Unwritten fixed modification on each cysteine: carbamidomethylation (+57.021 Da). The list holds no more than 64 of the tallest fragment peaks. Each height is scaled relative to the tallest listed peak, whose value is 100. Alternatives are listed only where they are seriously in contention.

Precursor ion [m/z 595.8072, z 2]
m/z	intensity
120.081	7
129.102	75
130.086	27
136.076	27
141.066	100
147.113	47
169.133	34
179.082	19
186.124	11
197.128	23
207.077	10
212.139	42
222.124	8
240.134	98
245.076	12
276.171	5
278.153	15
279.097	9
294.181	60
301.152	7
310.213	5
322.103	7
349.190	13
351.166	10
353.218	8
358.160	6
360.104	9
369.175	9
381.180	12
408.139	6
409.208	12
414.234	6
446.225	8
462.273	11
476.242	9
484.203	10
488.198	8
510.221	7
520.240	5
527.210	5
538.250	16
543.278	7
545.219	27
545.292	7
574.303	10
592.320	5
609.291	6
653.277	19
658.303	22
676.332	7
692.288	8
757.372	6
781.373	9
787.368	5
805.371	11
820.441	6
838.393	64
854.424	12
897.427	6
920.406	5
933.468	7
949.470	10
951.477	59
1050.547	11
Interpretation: (+43.01)-PVLGKDEDFK [99%]
Mods: carbamylation on the N-terminus
Chemical formula: C53H83N13O18
Calculated mass: 1189.5979 Da
Mass error: +1.6 ppm
Cleavages seen: 9 of 9
Protein match: Bifunctional glutamate/proline--tRNA ligase (EPRS1, P07814)
Location: 633-642
Taxon: Homo sapiens
Neutral mass: 1189.600 Da
Order not fixed by the main ion series: none
Fragment ions: F immonium at 120.081, y1-H2O at 129.102, y1-NH3 at 130.086, b1 at 141.066, y1 at 147.113, int. GK at 186.124, a2 at 212.139, b2-H2O at 222.124, b2 at 240.134, int. DE at 245.076, y2-H2O at 276.171, y2 at 294.181, int. GKD at 301.152, b3 at 353.218, int. DED at 360.104, y3 at 409.208, int. LGKD at 414.234, y8^2+ at 476.242, int. KDED at 488.198, y4-H2O at 520.240, y4 at 538.250, y5 at 653.277, y6 at 781.373, y7 at 838.393, b8 at 897.427, y8-H2O at 933.468, y8 at 951.477, y9 at 1050.547

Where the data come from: Source species: Homo sapiens. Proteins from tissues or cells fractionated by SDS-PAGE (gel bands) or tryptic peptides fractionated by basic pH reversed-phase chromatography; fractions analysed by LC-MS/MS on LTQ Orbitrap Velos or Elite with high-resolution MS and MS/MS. The sample: clinical group: histologically normal; time: adult; material: monocytes; extract: basic reversed-phase peptide fractionation; method: basic reversed-phase fractionation, LTQ Orbitrap Elite; fraction: 24. The protein sample was treated with trypsin for digestion. Dissociation method: HCD.